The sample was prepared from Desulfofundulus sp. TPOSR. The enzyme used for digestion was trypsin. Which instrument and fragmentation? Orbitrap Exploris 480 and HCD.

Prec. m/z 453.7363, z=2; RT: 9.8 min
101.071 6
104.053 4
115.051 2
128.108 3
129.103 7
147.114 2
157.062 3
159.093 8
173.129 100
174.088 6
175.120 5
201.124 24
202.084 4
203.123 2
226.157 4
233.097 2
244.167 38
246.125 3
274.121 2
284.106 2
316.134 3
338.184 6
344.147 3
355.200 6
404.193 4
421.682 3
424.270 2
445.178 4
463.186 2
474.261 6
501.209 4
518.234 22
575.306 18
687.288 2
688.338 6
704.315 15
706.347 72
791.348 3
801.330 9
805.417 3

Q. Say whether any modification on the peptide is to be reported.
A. No, none.

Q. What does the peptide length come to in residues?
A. The peptide has 8 residues.

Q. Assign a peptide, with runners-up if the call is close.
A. TVMTTEPK - confident, 99%

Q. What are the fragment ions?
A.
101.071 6 n/a
104.053 4 immonium M
115.051 2 n/a
128.108 3 n/a
129.103 7 y1-H2O
147.114 2 y1
157.062 3 n/a
159.093 8 n/a
173.129 100 a2
174.088 6 n/a
175.120 5 n/a
201.124 24 b2
202.084 4 n/a
203.123 2 n/a
226.157 4 y2-H2O
233.097 2 MT internal
244.167 38 y2
246.125 3 n/a
274.121 2 n/a
284.106 2 n/a
316.134 3 n/a
338.184 6 n/a
344.147 3 n/a
355.200 6 y3-H2O
404.193 4 n/a
421.682 3 n/a
424.270 2 n/a
445.178 4 n/a
463.186 2 MTTE internal
474.261 6 y4
501.209 4 n/a
518.234 22 n/a
575.306 18 y5
687.288 2 n/a
688.338 6 y6-H2O
704.315 15 n/a
706.347 72 y6
791.348 3 n/a
801.330 9 n/a
805.417 3 y7

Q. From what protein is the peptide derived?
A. Stage IV sporulation protein A (spoIVA, A0A6N7INS4, Desulfofundulus thermobenzoicus), residues 67 to 74 (not unique: other genes encoding it, 1).